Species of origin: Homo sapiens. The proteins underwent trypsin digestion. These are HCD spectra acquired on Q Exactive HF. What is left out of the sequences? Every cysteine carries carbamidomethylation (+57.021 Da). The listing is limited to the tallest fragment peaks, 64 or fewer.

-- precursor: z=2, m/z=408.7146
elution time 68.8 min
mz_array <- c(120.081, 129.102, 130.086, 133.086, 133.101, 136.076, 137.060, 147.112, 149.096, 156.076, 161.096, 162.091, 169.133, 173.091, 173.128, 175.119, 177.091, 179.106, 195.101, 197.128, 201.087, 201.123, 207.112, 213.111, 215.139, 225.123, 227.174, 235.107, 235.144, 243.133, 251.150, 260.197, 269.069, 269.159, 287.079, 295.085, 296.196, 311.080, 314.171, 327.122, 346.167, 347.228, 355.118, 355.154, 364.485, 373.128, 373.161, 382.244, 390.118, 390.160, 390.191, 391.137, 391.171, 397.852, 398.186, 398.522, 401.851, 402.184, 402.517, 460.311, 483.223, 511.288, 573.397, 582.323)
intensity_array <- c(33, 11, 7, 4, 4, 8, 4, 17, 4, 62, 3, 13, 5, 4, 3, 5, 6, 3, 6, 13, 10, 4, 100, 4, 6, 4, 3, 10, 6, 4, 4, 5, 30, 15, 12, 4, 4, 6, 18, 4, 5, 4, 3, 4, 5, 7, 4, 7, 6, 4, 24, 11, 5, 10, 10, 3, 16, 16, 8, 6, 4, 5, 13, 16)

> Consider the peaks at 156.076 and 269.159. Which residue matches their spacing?
Here the gap is 113.083, a match for leucine or isoleucine (L/I) with its residue mass of 113.084.

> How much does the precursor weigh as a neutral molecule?
Take the m/z, subtract 1.00728, multiply what remains by 2, and you get 815.415 Da.

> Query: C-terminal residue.
H, that is, histidine.

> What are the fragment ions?
y1 +H 156.076
y2 +L 269.159
y3 +L 382.244
y4 +E 511.288
y5 +A 582.323
b2 +SF 235.107
y2-H2O 251.150
a2 207.112
int. AEL 314.171
F immonium 120.081

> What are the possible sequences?
SFAELLH [98%]

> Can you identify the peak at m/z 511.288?
The peak at m/z 511.288 is y4: the last 4 residues (ELLH), charge 1+.